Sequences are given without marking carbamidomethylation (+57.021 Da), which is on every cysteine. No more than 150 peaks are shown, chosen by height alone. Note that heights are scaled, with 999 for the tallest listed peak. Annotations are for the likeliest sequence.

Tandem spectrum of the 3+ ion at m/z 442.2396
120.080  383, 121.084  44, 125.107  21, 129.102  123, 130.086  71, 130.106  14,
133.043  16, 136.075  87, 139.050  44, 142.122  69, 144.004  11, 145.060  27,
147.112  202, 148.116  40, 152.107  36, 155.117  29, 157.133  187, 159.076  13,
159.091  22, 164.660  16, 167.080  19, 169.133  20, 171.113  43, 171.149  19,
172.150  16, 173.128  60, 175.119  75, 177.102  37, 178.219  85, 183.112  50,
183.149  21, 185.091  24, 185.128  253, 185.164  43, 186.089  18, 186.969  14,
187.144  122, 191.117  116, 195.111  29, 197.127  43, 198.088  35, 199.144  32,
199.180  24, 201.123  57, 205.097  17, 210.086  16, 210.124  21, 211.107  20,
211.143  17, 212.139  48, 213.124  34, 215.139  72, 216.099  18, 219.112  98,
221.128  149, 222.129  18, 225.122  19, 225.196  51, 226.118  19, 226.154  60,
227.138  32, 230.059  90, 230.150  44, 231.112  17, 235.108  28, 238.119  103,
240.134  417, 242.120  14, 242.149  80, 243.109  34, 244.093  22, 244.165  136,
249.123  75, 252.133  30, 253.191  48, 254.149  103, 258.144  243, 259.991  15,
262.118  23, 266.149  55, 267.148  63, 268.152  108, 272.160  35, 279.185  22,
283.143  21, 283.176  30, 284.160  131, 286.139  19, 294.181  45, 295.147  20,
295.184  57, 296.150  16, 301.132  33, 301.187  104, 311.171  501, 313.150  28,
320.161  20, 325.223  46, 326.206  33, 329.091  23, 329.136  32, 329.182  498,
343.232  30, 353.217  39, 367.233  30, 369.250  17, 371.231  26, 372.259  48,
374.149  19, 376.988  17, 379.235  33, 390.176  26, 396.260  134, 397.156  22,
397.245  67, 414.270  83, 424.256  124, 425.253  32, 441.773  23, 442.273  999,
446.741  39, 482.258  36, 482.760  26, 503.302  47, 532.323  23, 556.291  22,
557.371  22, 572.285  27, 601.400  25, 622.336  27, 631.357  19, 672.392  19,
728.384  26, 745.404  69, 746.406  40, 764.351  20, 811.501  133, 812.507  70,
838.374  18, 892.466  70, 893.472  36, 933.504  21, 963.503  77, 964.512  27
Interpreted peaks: imm. F (120.080), y1 (147.112), y2 (244.165), y1-H2O (129.102), a2 (187.144), y8 (963.503), b2 (215.139), y1-NH3 (130.086), y7 (892.466), y6 (745.404), y2-H2O (226.154), y3 (372.259), y4 (503.302), imm. F isotope (121.084), b2-H2O (197.127), y1 isotope (148.116), y6 isotope (746.406), y7++ (446.741), y8++ (482.258), y7 isotope (893.472), y2-NH3 (227.138), y8 isotope (964.512), y8++ isotope (482.760), y6-NH3 (728.384), y5 (631.357), y1-H2O isotope (130.106)
Peptide: LTFAFNQMKPK (confidence 0.99)
Calculated mass: 1323.7009 Da
Cleavages seen: 9 of 10
Organism: Homo sapiens
Observed mass: 1323.697 Da

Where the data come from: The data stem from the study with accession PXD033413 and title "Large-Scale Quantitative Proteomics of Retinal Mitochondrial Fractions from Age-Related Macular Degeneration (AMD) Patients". The sample material stems from Homo sapiens. The sample: material: retinal pigment epithelium, organelle-enriched fraction; clinical group: no AMD (Minnesota Grading System stage 1). Digestion enzyme: trypsin. Recorded on Orbitrap Fusion Lumos.